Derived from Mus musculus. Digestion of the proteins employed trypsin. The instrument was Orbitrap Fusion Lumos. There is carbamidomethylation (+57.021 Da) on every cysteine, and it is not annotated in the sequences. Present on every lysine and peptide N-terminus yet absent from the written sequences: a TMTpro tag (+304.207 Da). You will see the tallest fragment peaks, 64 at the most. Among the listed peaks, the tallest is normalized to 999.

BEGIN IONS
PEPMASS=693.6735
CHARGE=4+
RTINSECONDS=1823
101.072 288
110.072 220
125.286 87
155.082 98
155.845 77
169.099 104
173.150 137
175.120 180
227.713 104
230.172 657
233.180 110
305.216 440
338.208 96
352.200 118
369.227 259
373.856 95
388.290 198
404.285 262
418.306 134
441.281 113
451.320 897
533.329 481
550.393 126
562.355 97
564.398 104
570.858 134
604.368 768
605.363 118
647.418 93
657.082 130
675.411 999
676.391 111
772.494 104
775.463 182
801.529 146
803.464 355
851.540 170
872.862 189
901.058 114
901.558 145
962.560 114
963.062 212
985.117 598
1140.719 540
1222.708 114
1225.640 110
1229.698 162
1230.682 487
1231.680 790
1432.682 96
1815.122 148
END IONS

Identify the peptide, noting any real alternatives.
VEAAQPAVEKPEIKPPR [0.99]

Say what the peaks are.
175.120 (y1), 369.227 (y3), 801.529 (y4), 1140.719 (y7), 570.858 (y7²⁺), 851.540 (y9²⁺), 901.058 (y10²⁺), 985.117 (y12²⁺), 657.082 (y12³⁺), 404.285 (b1), 533.329 (b2), 604.368 (b3), 675.411 (b4), 803.464 (b5), 352.200 (y3-NH3), 562.355 (y7-NH3²⁺), 169.099 (int(PA)), 772.494 (int(KPEI)), 101.072 (immonium Q), 305.216 (whole tag), 901.558 (y10²⁺ isotope)